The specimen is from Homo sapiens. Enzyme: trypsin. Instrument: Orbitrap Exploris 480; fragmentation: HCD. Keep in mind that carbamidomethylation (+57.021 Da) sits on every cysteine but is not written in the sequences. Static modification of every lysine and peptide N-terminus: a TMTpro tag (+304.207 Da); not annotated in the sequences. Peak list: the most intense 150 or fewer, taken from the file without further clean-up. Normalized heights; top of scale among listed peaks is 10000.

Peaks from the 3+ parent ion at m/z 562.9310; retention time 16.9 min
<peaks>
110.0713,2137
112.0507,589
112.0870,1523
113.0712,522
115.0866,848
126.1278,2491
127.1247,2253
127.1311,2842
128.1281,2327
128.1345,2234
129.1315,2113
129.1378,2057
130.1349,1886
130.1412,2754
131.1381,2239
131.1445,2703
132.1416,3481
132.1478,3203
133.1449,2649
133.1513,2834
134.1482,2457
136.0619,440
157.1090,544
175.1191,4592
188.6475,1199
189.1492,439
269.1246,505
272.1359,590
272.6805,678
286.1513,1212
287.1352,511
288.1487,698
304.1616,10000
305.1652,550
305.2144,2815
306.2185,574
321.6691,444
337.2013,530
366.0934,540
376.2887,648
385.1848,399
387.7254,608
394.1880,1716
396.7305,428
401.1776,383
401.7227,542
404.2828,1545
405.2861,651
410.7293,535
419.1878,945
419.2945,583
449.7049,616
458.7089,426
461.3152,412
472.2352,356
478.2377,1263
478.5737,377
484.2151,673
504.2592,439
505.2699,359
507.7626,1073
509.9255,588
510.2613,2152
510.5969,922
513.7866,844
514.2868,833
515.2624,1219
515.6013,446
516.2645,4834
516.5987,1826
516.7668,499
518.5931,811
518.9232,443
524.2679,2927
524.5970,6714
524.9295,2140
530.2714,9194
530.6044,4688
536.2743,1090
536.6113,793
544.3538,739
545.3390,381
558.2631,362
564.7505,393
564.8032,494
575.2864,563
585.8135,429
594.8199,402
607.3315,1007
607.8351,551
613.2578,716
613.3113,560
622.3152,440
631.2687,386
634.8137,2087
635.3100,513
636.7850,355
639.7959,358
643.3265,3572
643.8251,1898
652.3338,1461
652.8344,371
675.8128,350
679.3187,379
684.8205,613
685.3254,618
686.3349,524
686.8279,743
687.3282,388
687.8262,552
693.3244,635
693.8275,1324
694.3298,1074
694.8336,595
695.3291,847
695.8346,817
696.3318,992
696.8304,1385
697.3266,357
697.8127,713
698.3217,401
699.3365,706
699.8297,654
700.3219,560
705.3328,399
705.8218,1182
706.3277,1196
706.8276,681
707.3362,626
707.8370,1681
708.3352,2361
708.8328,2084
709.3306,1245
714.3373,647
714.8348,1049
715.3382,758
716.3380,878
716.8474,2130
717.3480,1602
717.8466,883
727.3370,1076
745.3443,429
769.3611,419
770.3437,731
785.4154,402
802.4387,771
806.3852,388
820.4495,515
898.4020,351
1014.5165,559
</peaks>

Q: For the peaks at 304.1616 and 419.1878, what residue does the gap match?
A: The peaks are 115.0262 apart, matching aspartate (D) with residue mass 115.0269.

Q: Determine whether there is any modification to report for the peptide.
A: Yes. Present: phosphorylation on T2.

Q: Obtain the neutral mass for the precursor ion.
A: Neutral mass = 3 × (m/z − 1.00728) = 1685.771 Da.

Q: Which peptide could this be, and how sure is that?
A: RT(+79.97)EEPDRDER 99%

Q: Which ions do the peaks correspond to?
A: 175.1191 [y1 +R], 304.1616 [y2 +E], 419.1878 [y3 +D], 575.2864 [y4 +R], 288.1487 [y4^2], 394.1880 [y6^2 +PD], 458.7089 [y7^2 +E], 461.3152 [b1 +R], 321.6691 [b2^2 +T(+79.97)], 157.1090 [y1-18], 286.1513 [y2-18], 287.1352 [y2-17], 401.1776 [y3-18], 558.2631 [y4-17], 769.3611 [y6-18], 770.3437 [y6-17], 385.1848 [y6-18^2], 898.4020 [y7-18], 449.7049 [y7-18^2], 564.7505 [y9-98^2], 544.3538 [b2-98], 272.6805 [b2-98^2], 337.2013 [b3-98^2], 802.4387 [b4-98], 401.7227 [b4-98^2], 1014.5165 [b6-98], 507.7626 [b6-98^2], 585.8135 [b7-98^2], 643.3265 [b8-98^2], 530.2714 [precursor-98^3], 272.1359 [int DR], 484.2151 [int PDRD], 613.2578 [int PDRDE], 112.0870 [imm R-17], 305.2144 [whole tag], 126.1278 [reporter ion], 127.1247 [reporter ion], 127.1311 [reporter ion], 128.1281 [reporter ion], 128.1345 [reporter ion], 129.1315 [reporter ion], 129.1378 [reporter ion], 130.1349 [reporter ion], 130.1412 [reporter ion], 131.1381 [reporter ion], 131.1445 [reporter ion], 132.1416 [reporter ion], 132.1478 [reporter ion], 133.1449 [reporter ion], 133.1513 [reporter ion], 134.1482 [reporter ion], 305.1652 [y2 isotope], 306.2185 [whole tag isotope], 530.6044 [precursor-98^3 isotope], 643.8251 [b8-98^2 isotope]

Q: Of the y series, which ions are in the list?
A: y1, y2, y3, y4, y6 and y7.

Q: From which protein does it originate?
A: Luc7-like protein 3 (LUC7L3, O95232), residues 237 to 246.